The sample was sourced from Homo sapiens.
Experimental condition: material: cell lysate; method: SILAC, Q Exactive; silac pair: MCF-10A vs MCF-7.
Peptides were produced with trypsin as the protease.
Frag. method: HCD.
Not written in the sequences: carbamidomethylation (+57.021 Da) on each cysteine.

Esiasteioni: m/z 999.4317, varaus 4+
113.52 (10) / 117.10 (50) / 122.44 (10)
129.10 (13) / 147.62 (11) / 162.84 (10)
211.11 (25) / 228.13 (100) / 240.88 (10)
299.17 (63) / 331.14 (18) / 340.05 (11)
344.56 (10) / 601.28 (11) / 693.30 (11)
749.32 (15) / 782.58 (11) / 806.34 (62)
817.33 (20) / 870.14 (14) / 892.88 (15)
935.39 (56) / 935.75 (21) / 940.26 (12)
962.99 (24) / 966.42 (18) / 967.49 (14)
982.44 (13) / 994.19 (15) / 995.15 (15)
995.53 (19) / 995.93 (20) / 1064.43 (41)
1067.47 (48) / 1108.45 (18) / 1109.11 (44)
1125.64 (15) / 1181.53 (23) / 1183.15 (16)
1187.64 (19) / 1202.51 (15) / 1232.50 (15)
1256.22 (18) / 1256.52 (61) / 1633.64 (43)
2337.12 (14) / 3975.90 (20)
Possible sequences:
#1 VQAMQISSEKEEDDNEKRQDPGDNWEEGGGGGGGMEK via the M+1 peak - 70%
#2 VQAMQ(deam)ISSEKEEDDNEKRQDPGDNWEEGGGGGGGMEK - 15%
Species: Homo sapiens
Measured neutral mass: 3993.698 Da (M+1 peak)
Annotation (best match):
- y9, 749.32
- y10, 806.34
- y11, 935.39
- y12, 1064.43
- y17, 1633.64
- y17²⁺, 817.33
- y23²⁺, 1202.51
- y31³⁺, 1108.45
- y34³⁺, 1232.50
- b2, 228.13
- b3, 299.17
- y1-H2O, 129.10
- b2-NH3, 211.11
- internal-QAM, 331.14